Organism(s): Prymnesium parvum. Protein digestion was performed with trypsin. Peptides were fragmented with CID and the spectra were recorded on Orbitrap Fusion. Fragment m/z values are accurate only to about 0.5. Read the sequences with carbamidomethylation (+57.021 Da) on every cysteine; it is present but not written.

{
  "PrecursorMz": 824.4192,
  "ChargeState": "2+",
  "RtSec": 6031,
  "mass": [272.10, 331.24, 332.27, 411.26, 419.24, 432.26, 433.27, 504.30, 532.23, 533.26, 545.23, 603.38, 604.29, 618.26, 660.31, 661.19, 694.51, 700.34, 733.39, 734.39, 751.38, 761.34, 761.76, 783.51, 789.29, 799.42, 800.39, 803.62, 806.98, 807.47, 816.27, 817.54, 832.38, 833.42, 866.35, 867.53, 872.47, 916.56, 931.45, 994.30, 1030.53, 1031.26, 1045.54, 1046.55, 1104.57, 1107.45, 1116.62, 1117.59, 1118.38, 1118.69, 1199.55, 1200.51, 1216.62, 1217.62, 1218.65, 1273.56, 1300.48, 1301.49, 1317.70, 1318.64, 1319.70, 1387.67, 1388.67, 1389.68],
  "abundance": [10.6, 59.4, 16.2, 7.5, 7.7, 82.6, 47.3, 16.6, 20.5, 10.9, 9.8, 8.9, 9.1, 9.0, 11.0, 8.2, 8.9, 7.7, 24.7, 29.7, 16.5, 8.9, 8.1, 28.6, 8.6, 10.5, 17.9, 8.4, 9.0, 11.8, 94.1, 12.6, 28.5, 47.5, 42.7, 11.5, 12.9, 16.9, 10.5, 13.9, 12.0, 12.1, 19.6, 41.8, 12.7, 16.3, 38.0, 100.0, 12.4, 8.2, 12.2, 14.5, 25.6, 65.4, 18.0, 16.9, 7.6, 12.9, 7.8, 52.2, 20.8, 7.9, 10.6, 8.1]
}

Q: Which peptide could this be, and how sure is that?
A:
1) FIDGVANVVDWTPSK, 0.99

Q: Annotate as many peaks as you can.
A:
331.24  y3+
432.26  y4+
504.30  a5+
532.23  b5+
603.38  b6+
618.26  y5+
694.51  y13++
700.34  b7-NH3+
733.39  y6+
799.42  b8-NH3+
832.38  y7+
931.45  y8+
1030.53  b10+
1045.54  y9+
1116.62  y10+
1199.55  b11-NH3+
1216.62  b11+
1300.48  b12-NH3+
1317.70  b12+
1387.67  y13+